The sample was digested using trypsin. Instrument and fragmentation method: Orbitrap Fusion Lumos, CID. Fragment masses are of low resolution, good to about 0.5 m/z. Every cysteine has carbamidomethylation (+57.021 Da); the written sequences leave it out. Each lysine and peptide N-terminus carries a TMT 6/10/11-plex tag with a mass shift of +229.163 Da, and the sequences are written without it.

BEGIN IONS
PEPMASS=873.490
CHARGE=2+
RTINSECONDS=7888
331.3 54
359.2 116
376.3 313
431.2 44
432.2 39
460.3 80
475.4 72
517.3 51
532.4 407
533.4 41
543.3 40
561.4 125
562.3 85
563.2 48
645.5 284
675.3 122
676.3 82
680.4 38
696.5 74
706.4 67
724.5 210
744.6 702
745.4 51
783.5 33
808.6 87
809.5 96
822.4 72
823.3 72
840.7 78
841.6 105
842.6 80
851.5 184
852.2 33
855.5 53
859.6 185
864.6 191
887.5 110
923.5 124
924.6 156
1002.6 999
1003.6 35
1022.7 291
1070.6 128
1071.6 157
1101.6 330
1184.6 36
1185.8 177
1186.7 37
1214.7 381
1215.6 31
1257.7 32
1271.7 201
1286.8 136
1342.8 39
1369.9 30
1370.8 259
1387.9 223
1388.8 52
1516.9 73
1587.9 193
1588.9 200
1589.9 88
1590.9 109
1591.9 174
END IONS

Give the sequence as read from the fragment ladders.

The neutral mass is 1744.965 Da for the 2+ precursor at m/z 873.490.

In the y series, reading runs from the C-terminus and begins at water plus a proton (19.018):
y1 376.3: +357.3 = K(+229.16)
y2 475.4: +99.1 = V
y3 532.4: +57.0 = G
y4 645.5: +113.1 = L/I
y5 744.6: +99.1 = V
y6 859.6: +115.0 = D
y7 1022.7: +163.1 = Y
y8 1185.8: +163.1 = Y
y9 1286.8: +101.0 = T
y10 1387.9: +101.1 = T
The whole peptide (MH+) lies 358.1 above the last y ion, matching E with the terminal +229.16

b ions, from the N-terminus, starting at a proton (1.007):
b1 359.2: +358.2 = E with the terminal +229.16
b2 460.3: +101.1 = T
b3 561.4: +101.1 = T
b4 724.5: +163.1 = Y
b5 887.5: +163.0 = Y
b6 1002.6: +115.1 = D
b7 1101.6: +99.0 = V
b8 1214.7: +113.1 = L/I
b9 1271.7: +57.0 = G
b10 1370.8: +99.1 = V
Interval from the last b ion to the full peptide (MH+ less H2O): 357.2 = K(+229.16)

matched_peptide = ETTYYDVLGVK; calculated_mass = 1744.965 Da. These steps cannot tell L from I.

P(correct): 0.99
Peak labels: y1 +K at 376.3, y2 +V at 475.4, y3 +G at 532.4, y4 +L at 645.5, y5 +V at 744.6, y6 +D at 859.6, y7 +Y at 1022.7, y8 +Y at 1185.8, y9 +T at 1286.8, y10 +T at 1387.9, b1 +E at 359.2, b2 +T at 460.3, b3 +T at 561.4, b4 +Y at 724.5, b5 +Y at 887.5, b6 +D at 1002.6, b7 +V at 1101.6, b8 +L at 1214.7, b9 +G at 1271.7, b10 +V at 1370.8, y6-H2O at 841.6, y10-H2O at 1369.9, b3-H2O at 543.3, b4-H2O at 706.4, a1 at 331.3, a4 at 696.5, a10 at 1342.8, precursor-H2O^2 at 864.6, y5 iso1 at 745.4, b6 iso1 at 1003.6, b8 iso1 at 1215.6, y10 iso1 at 1388.8